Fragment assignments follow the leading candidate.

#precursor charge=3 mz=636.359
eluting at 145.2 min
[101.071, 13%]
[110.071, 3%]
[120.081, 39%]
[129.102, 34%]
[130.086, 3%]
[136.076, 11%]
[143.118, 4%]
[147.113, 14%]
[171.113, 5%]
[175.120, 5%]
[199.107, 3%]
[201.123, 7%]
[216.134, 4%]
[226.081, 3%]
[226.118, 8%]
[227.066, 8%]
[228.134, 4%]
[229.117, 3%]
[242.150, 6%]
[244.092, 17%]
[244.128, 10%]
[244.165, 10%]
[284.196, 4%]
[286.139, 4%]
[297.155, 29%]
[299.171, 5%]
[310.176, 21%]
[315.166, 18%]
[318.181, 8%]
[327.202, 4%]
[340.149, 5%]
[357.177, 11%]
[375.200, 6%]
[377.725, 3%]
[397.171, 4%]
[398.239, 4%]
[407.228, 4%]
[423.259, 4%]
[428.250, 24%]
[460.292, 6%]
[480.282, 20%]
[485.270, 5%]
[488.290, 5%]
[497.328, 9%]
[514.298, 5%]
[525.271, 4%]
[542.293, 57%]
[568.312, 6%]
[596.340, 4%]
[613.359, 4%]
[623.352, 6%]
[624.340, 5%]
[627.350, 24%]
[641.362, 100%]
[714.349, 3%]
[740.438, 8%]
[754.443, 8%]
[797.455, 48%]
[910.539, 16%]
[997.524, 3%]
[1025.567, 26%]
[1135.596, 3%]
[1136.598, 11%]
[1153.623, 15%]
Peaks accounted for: {"immonium Q": 101.071, "immonium F": 120.081, "a1": 129.102, "y1-NH3": 130.086, "immonium Y": 136.076, "LG-CO internal": 143.118, "y1": 147.113, "LG internal": 171.113, "DL-CO internal": 201.123, "a2": 216.134, "b2-H2O": 226.118, "LN internal": 228.134, "DL internal": 229.117, "LQ internal": 242.150, "QD internal": 244.092, "b2": 244.128, "LGL internal": 284.196, "DLG internal": 286.139, "b3-H2O": 297.155, "ALN internal": 299.171, "y2": 310.176, "b3": 315.166, "GLF internal": 318.181, "LNV internal": 327.202, "LQD internal": 357.177, "GLFG internal": 375.200, "ALNV internal": 398.239, "y3": 423.259, "b4": 428.250, "y4": 480.282, "a5": 514.298, "b5-NH3": 525.271, "b5": 542.293, "y10-H2O(2+)": 568.312, "b6-H2O": 623.352, "b6-NH3": 624.340, "y5": 627.350, "b6": 641.362, "y6": 740.438, "b7": 754.443, "y7": 797.455, "y8": 910.539, "b9": 997.524, "y9": 1025.567, "y10-NH3": 1136.598, "y10": 1153.623}
Candidate sequences: {"[Carbamidomethyl]-VSALNVLQDLGLFGLYK": 0.70}

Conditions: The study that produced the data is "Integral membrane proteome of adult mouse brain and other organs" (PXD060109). The specimen is from Mus musculus. Conditions of this sample: genotype: wild type; material: skeletal muscle; extract: integral membrane fraction (carbonate-extracted); time: adult. The enzyme used for digestion was trypsin.